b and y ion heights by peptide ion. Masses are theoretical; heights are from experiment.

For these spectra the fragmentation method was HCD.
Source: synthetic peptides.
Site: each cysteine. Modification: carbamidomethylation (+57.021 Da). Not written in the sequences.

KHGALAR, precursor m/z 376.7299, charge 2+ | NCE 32
175.119:148 y1+;246.156:19 y2+;
266.161:37 b2+;312.682:742 y6++;
323.183:5 b3+;359.240:24 y3+;
430.277:95 y4+;487.299:999 y5+;
624.358:330 y6+

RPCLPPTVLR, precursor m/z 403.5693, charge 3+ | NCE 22
175.119:115 y1+;207.600:132 b3++;
254.161:78 b2+;264.142:93 b4++;
288.203:74 y2+;293.190:51 y5++;
312.668:91 b5++;341.716:498 y6++;
387.271:57 y3+;414.192:428 b3+;
488.319:118 y4+;527.276:999 b4+;
585.372:606 y5+;682.425:210 y6+

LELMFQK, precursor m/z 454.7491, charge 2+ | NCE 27
147.113:57 y1+;243.134:703 b2+;
275.171:126 y2+;277.144:13 y4++;
333.686:22 y5++;356.218:81 b3+;
398.207:1 y6++;422.240:292 y3+;
487.258:8 b4+;553.280:285 y4+;
634.327:4 b5+;666.364:999 y5+;
762.385:2 b6+;795.407:333 y6+

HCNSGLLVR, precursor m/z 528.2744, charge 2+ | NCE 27
175.119:214 y1+;274.187:40 y2+;
298.097:710 b2+;387.271:43 y3+;
391.684:16 b7++;412.140:45 b3+;
441.219:11 b8++;459.745:194 y8++;
499.172:28 b4+;500.355:19 y4+;
556.193:16 b5+;557.377:90 y5+;
644.409:182 y6+;669.277:57 b6+;
758.452:783 y7+;782.361:86 b7+;
881.430:79 b8+;918.483:999 y8+

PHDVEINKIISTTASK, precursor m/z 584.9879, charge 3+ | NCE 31
147.113:119 y1+;234.145:147 y2+;
235.119:456 b2+;289.632:10 b5++;
305.182:78 y3+;350.146:125 b3+;
406.230:77 y4+;410.742:11 y8++;
449.214:103 b4+;467.243:84 b8++;
474.790:62 y9++;507.277:87 y5+;
523.785:220 b9++;531.811:49 y10++;
578.257:295 b5+;580.327:59 b10++;
594.309:534 y6+;652.875:52 y12++;
691.341:291 b6+;702.409:84 y13++;
707.393:999 y7+;759.922:327 y14++;
760.409:307 b14++;805.384:223 b7+;
820.477:450 y8+;828.452:135 y15++;
933.479:132 b8+;948.572:62 y9+;
1062.615:46 y10+

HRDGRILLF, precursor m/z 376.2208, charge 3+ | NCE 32
147.587:10 b2++;166.086:496 y1+;
205.101:7 b3++;279.170:33 y2+;
294.167:27 b2+;311.662:697 b5++;
368.204:422 b6++;409.194:69 b3+;
424.746:999 b7++;466.216:7 b4+;
481.288:189 b8++;495.298:21 y8++;
622.317:9 b5+;735.401:17 b6+;
848.485:37 b7+

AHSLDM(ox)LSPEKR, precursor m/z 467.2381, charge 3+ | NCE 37
152.111:6 y2++;175.119:284 y1+;
209.103:437 b2+;262.627:21 b5++;
265.158:209 y4++;296.135:92 b3+;
303.214:467 y2+;308.674:61 y5++;
336.145:91 b6++;365.216:6 y6++;
392.687:3 b7++;409.219:36 b4+;
432.257:107 y3+;436.203:6 b8++;
438.734:12 y7++;496.247:22 y8++;
524.246:368 b5+;529.309:999 y4+;
552.790:5 y9++;596.306:17 y10++;
616.341:430 y5+;671.282:234 b6+;
729.425:125 y6+;784.366:25 b7+;
876.461:12 y7+;991.488:18 y8+

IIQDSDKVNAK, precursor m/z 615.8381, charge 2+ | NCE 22
147.113:76 y1+;218.150:51 y2+;
227.175:330 b2+;332.193:92 y3+;
355.234:140 b3+;431.261:32 y4+;
470.261:53 b4+;502.754:999 y9++;
672.320:126 b6+;761.415:103 y7+;
876.442:315 y8+;899.483:91 b8+;
1004.501:491 y9+;1013.526:29 b9+;
1084.563:92 b10+

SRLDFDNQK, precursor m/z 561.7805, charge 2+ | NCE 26
147.113:284 y1+;244.140:50 b2+;
275.171:110 y2+;357.224:71 b3+;
367.677:28 b6++;389.214:490 y3+;
424.698:130 b7++;472.251:444 b4+;
488.728:28 b8++;504.241:30 y4+;
619.320:239 b5+;651.310:290 y5+;
734.347:999 b6+;766.337:33 y6+;
848.390:429 b7+;879.421:121 y7+;
976.448:541 b8+

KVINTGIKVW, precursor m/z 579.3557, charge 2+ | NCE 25
205.097:982 y1+;228.171:132 b2+;
304.166:371 y2+;341.255:115 b3+;
427.777:29 b8++;432.261:159 y3+;
477.311:999 b9++;602.366:119 y5+;
613.367:60 b6+;703.414:69 y6+;
726.451:447 b7+;817.457:227 y7+;
854.546:489 b8+;930.541:465 y8+